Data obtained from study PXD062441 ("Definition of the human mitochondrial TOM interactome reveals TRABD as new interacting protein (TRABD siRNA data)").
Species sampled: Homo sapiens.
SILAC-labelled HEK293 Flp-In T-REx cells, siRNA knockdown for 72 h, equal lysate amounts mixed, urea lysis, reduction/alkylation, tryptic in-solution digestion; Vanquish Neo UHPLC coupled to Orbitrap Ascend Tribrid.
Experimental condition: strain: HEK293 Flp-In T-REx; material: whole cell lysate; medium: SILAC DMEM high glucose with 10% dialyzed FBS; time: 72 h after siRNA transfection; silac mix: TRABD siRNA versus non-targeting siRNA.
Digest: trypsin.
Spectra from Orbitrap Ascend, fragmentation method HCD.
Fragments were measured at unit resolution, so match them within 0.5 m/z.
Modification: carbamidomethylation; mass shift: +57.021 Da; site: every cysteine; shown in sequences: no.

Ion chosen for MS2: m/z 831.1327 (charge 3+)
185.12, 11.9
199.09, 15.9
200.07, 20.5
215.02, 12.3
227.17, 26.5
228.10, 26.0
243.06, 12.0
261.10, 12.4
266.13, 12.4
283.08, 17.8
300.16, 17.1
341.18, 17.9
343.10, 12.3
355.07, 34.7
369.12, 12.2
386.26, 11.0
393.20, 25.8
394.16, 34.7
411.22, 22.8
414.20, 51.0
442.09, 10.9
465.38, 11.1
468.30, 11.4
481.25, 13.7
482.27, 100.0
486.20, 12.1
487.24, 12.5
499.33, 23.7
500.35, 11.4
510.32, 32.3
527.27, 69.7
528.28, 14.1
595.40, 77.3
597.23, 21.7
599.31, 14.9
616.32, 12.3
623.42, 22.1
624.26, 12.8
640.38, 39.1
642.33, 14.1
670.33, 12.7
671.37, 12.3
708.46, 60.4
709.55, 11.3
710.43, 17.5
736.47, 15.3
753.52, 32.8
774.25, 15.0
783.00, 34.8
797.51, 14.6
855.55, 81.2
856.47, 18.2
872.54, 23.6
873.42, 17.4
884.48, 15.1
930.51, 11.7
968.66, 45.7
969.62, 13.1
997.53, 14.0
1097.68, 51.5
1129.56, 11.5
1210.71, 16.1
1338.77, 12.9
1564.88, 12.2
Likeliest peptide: ADLNIILSSPEQLELFLLAQQK(+8)
Estimated confidence: 0.99
PTMs: a heavy SILAC label on K22 | Calculated monoisotopic mass: 2490.3825 Da | Precursor mass error: -2.5 ppm | Explained intensity: 65% | Bond coverage: 15 of 21 | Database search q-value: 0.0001 | Source protein: Myb-binding protein 1A (MYBBP1A, Q9BQG0) | Protein positions: 203-224 | Organism: Homo sapiens | Measured neutral mass: 2490.376 Da | Order taken from the database: A1-L3, L7-S9, P10-E11, Q21-K22
What each peak is:
185.12, 11.9 "unknown"
199.09, 15.9 "unknown"
200.07, 20.5 "unknown"
215.02, 12.3 "unknown"
227.17, 26.5 "unknown"
228.10, 26.0 "unknown"
243.06, 12.0 "unknown"
261.10, 12.4 "unknown"
266.13, 12.4 "y2-NH3"
283.08, 17.8 "y2"
300.16, 17.1 "b3"
341.18, 17.9 "unknown"
343.10, 12.3 "unknown"
355.07, 34.7 "y6++"
369.12, 12.2 "unknown"
386.26, 11.0 "a4"
393.20, 25.8 "y3-H2O"
394.16, 34.7 "unknown"
411.22, 22.8 "y3"
414.20, 51.0 "b4"
442.09, 10.9 "unknown"
465.38, 11.1 "unknown"
468.30, 11.4 "unknown"
481.25, 13.7 "unknown"
482.27, 100.0 "y4"
486.20, 12.1 "unknown"
487.24, 12.5 "unknown"
499.33, 23.7 "a5"
500.35, 11.4 "unknown"
510.32, 32.3 "b5-NH3"
527.27, 69.7 "b5"
528.28, 14.1 "b5 M+1"
595.40, 77.3 "y5"
597.23, 21.7 "unknown"
599.31, 14.9 "unknown"
616.32, 12.3 "unknown"
623.42, 22.1 "b6-NH3"
624.26, 12.8 "unknown"
640.38, 39.1 "b6"
642.33, 14.1 "unknown"
670.33, 12.7 "y11++"
671.37, 12.3 "unknown"
708.46, 60.4 "y6"
709.55, 11.3 "y6 M+1"
710.43, 17.5 "unknown"
736.47, 15.3 "b7-NH3"
753.52, 32.8 "b7 or b14-H2O++"
774.25, 15.0 "unknown"
783.00, 34.8 "y13++"
797.51, 14.6 "unknown"
855.55, 81.2 "y7"
856.47, 18.2 "y7 M+1"
872.54, 23.6 "unknown"
873.42, 17.4 "unknown"
884.48, 15.1 "unknown"
930.51, 11.7 "unknown"
968.66, 45.7 "y8"
969.62, 13.1 "y8 M+1"
997.53, 14.0 "unknown"
1097.68, 51.5 "y9"
1129.56, 11.5 "unknown"
1210.71, 16.1 "y10"
1338.77, 12.9 "y11"
1564.88, 12.2 "y13"